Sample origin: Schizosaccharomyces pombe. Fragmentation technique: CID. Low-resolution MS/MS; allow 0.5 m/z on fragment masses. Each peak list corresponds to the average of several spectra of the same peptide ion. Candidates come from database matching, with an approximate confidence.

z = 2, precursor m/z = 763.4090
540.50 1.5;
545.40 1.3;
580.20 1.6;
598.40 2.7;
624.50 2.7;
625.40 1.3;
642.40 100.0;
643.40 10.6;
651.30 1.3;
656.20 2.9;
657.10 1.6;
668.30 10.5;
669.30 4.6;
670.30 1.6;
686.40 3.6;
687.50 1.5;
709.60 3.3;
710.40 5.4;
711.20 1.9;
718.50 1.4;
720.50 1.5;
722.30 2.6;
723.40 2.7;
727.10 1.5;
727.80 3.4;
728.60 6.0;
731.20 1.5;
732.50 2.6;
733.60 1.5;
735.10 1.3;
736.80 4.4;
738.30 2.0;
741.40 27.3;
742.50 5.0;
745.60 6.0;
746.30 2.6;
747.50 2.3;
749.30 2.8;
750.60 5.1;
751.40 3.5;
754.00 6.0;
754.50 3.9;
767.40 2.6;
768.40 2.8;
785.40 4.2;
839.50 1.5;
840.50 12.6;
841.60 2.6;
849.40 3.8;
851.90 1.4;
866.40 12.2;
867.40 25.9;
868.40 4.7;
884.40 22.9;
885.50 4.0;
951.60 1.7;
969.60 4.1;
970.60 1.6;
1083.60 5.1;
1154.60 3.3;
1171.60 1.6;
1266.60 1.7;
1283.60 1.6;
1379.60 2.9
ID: ELEANEVVPGDILK
Confidence: 99%
Other candidates: n/a
Formula: C67H112N16O24
Calculated monoisotopic mass: 1524.8035 Da
Backbone bonds with an ion: 6 of 13
From protein: Plasma membrane ATPase 1 (pma1, P09627)
Residues whose order the peaks leave open: E1-E3, P9-K14
Peak identities: y6 642.40 | y6 isotope 643.40 | b6-H2O 668.30 | b6 686.40 | b6 isotope 687.50 | y7-H2O 723.40 | y7 741.40 | y7 isotope 742.50 | parent-H2O 2+ 754.50 | b7-H2O 767.40 | b7-NH3 768.40 | b7 785.40 | y8 840.50 | y8 isotope 841.60 | b8-H2O 866.40 | b8-NH3 867.40 | b8-NH3 isotope 868.40 | b8 884.40 | b8 isotope 885.50 | y9 969.60 | y9 isotope 970.60 | y10 1083.60 | y11 1154.60